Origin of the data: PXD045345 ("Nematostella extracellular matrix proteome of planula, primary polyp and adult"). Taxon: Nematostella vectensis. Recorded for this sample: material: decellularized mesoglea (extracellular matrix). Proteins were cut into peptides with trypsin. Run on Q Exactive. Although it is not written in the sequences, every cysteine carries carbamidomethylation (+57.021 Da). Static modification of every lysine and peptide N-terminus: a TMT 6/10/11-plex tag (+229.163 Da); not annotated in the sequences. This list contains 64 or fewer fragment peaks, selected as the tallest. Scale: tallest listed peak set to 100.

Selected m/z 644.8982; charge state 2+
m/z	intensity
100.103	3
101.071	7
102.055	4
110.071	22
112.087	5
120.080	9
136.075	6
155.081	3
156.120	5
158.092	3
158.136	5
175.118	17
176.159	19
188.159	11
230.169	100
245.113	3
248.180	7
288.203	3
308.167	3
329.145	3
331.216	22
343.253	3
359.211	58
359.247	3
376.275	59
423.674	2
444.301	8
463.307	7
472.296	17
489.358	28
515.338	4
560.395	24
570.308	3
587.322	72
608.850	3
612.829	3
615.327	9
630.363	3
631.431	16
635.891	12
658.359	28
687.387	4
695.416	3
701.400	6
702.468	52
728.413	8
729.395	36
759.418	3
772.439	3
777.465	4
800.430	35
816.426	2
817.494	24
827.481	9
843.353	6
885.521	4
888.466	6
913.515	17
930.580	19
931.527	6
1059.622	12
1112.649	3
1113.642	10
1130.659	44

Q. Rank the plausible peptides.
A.
* EIDAAALK: 0.99

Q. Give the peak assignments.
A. 102.055 -> immonium E | 230.169 -> intact tag | 329.145 -> internal DAAA | 331.216 -> a1 | 359.211 -> b1 | 359.247 -> y1-NH3 | 376.275 -> y1 | 444.301 -> a2 | 472.296 -> b2 | 489.358 -> y2 | 560.395 -> y3 | 587.322 -> b3 | 630.363 -> a4 | 631.431 -> y4 | 635.891 -> p-H2O 2+ | 658.359 -> b4 | 701.400 -> a5 | 702.468 -> y5 | 729.395 -> b5 | 772.439 -> a6 | 800.430 -> b6 | 817.494 -> y6 | 885.521 -> a7 | 913.515 -> b7 | 930.580 -> y7

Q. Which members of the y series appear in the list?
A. y1, y2, y3, y4, y5, y6 and y7.

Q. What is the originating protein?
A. Collagen alpha-3(VI) chain (NEMVEDRAFT_v1g213152, A7SJB7), residues 261 to 268.

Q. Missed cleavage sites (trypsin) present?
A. No missed sites.

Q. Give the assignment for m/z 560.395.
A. Peak at m/z 560.395, assigned y3: the last 3 residues (ALK), charge 1+.